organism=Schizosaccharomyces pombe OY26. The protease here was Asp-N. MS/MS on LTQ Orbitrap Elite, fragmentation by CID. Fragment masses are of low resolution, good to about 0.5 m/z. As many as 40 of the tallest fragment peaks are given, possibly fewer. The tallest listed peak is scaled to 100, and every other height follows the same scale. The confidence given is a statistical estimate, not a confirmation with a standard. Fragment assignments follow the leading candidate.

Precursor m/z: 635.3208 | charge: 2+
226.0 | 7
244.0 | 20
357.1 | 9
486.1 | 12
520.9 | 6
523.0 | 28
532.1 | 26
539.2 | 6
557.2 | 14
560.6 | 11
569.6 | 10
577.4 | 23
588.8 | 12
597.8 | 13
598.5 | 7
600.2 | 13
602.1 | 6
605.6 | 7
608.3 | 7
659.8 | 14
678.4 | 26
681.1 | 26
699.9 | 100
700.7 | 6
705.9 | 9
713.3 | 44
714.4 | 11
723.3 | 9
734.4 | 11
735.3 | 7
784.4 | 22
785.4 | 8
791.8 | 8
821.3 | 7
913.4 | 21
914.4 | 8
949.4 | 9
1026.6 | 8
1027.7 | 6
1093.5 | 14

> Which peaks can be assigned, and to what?
mz,ion
713.3,y7
784.4,y8 +A
913.4,y9 +E
1026.6,y10 +I
244.0,b2 +DQ
357.1,b3 +I
486.1,b4 +E
557.2,b5 +A
1093.5,b10
597.8,b11++ +T
226.0,b2-H2O
539.2,b5-H2O
714.4,y7 isotope
785.4,y8 isotope
914.4,y9 isotope
1027.7,y10 isotope

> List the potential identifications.
1) DQIEAPKPDVTG (confidence 0.99)

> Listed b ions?
b2, b3, b4, b5, b10 and b11.

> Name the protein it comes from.
40 kDa peptidyl-prolyl cis-trans isomerase (wis2, Q11004), residues 170 to 181.

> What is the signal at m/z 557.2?
At m/z 557.2: b5, corresponding to the first 5 residues (DQIEA), charge 1+.

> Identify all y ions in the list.
y7, y8, y9 and y10.